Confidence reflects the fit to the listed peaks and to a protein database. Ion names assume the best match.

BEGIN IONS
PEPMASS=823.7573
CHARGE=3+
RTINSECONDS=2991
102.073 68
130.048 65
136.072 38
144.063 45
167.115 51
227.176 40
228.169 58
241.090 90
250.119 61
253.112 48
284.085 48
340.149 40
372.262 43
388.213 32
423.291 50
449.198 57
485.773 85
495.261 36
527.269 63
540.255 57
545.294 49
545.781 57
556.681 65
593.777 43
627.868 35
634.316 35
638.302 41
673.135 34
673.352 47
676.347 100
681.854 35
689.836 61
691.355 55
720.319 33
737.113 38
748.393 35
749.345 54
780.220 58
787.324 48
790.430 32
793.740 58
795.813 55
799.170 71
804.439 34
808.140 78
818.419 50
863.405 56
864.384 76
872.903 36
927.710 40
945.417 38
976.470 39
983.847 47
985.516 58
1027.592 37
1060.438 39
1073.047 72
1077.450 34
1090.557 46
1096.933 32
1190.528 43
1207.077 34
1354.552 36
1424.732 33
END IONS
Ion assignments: 749.345 -> y6, 863.405 -> y7, 976.470 -> y8, 634.316 -> b11^2, 495.261 -> b5-H2O, 681.854 -> b12-H2O^2
Top candidate: STQVPHFLLEDLLLNEWEASK (0.60)
Measured neutral mass: 2468.250 Da

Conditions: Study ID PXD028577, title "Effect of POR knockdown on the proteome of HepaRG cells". Sample: Homo sapiens. Experimental condition: strain: HepaRG; material: differentiated HepaRG cells. Digestion: trypsin. Instrument used: 6550 iFunnel Q-TOF LC/MS.